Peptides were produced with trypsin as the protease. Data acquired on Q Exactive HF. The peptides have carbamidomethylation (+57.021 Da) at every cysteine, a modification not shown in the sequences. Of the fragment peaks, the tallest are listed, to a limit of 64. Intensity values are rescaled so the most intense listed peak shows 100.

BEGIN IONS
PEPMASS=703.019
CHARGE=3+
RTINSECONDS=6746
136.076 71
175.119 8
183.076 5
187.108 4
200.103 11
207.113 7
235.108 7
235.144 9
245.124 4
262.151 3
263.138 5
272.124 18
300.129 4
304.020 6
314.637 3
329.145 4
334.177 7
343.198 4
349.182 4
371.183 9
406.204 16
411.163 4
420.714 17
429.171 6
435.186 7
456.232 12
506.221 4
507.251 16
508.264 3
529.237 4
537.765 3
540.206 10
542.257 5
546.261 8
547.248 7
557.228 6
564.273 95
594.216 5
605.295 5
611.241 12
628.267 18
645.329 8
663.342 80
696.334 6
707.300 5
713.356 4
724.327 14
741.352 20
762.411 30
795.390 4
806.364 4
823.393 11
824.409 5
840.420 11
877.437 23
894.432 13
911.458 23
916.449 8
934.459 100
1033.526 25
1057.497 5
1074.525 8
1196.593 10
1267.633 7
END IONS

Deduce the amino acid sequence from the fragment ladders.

For the precursor at m/z 703.019 in charge state 3+, the neutral mass is 2106.035 Da.

y series, C-terminal end first, starting from the mass of water plus a proton (19.018):
y1 175.119: +156.101 = R
y2 262.151: +87.032 = S
y3 349.182: +87.031 = S
y4 406.204: +57.022 = G
y5 507.251: +101.047 = T
y6 564.273: +57.022 = G
y7 663.342: +99.069 = V
y8 762.411: +99.069 = V
y9 877.437: +115.026 = D
y10 934.459: +57.022 = G
y11 1033.526: +99.067 = V
y12 1196.593: +163.067 = Y
y13 1267.633: +71.040 = A
Last y ion to whole peptide (MH+): 839.41 = a stretch that the mass alone does not identify

b ions, from the N-terminus, starting at a proton (1.007):
b2 200.103: +199.096 = a mass that would fit A + Q
b3 329.145: +129.042 = E
b5 557.228: +228.083 = a mass that would fit M + P, or N + N
b6 628.267: +71.039 = A
b7 741.352: +113.085 = L/I
b8 840.420: +99.068 = V
b9 911.458: +71.038 = A
b10 1074.525: +163.067 = Y

So far the sequence reads [199.096 Da]E[228.083 Da]ALVAYVGDVVGTGSSR, with masses in place of the unread parts. Mass does not tell L from I, so L stands for either.

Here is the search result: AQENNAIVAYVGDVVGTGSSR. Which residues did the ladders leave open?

The gap of 199.096 is AQ, calculated 199.096.
The gap of 228.083 is NN, calculated 228.086.
Calculated mass 2106.034 Da; observed 2106.035 Da.

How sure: very high, 99%
Assignments: 175.119 [y1], 262.151 [y2], 349.182 [y3], 406.204 [y4], 507.251 [y5], 564.273 [y6], 663.342 [y7], 762.411 [y8], 877.437 [y9], 934.459 [y10], 1033.526 [y11], 1196.593 [y12], 1267.633 [y13], 200.103 [b2], 329.145 [b3], 557.228 [b5], 628.267 [b6], 741.352 [b7], 840.420 [b8], 911.458 [b9], 1074.525 [b10], 245.124 [y2-NH3], 546.261 [y6-H2O], 547.248 [y6-NH3], 645.329 [y7-H2O], 916.449 [y10-H2O], 508.264 [y11-H2O++], 183.076 [b2-NH3], 540.206 [b5-NH3], 611.241 [b6-NH3], 724.327 [b7-NH3], 823.393 [b8-NH3], 894.432 [b9-NH3], 1057.497 [b10-NH3], 529.237 [a5], 713.356 [a7], 207.113 [AY-CO internal], 235.108 [AY internal], 235.144 [YV-CO internal], 263.138 [YV internal], 272.124 [VGD internal], 300.129 [NNA internal], 334.177 [VAY internal], 429.171 [ENNA internal], 435.186 [YVGD internal], 136.076 [imm Y]